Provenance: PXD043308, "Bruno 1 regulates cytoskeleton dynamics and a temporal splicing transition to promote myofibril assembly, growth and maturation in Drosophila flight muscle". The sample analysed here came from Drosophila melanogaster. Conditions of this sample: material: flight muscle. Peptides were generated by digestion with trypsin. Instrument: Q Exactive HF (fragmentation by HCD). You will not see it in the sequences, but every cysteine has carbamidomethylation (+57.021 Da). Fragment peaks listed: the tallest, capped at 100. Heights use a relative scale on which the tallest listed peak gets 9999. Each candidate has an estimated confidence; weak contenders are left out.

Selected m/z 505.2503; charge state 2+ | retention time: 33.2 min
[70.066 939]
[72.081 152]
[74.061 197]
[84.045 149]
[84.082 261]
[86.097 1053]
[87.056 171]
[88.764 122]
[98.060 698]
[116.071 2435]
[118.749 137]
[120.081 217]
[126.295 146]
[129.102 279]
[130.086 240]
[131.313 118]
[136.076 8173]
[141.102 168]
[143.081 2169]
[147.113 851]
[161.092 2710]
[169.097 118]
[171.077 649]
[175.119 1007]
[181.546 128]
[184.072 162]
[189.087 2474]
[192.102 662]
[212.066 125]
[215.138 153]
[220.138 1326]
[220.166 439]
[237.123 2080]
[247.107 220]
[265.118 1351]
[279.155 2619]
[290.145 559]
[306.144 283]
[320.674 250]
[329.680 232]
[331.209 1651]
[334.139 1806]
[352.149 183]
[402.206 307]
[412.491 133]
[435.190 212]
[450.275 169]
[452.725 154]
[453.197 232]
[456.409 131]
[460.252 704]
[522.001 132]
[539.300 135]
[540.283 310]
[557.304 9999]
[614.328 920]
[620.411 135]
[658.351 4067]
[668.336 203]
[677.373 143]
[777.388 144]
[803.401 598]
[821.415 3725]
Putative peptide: STYTPEGVR
Reliability: 0.99
Also possible: none
PTMs: none
Elemental formula: C43H68N12O16
Monoisotopic mass: 1008.4876 Da
Precursor mass error: -1.6 ppm
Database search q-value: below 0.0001
Protein match: GH25158p (Dmel\CG5399, Q9VF46)
Location: 157-165
Observed mass: 1008.486 Da
Order not fixed by the main ion series: S1-T2, G7-V8
Assignments:
mz,ion
70.066,immonium P
72.081,immonium V
74.061,immonium T
84.045,immonium E-H2O
136.076,immonium Y
161.092,a2
171.077,b2-H2O
175.119,y1
189.087,b2
237.123,int. TY-CO
247.107,int. TY-H2O
265.118,int. TY
279.155,y5 2+
320.674,y6-H2O 2+
329.680,y6 2+
331.209,y3
334.139,b3-H2O
352.149,b3
402.206,y7-H2O 2+
435.190,b4-H2O
452.725,y8-H2O 2+
453.197,b4
460.252,y4
540.283,y5-NH3
557.304,y5
658.351,y6
803.401,y7-H2O
821.415,y7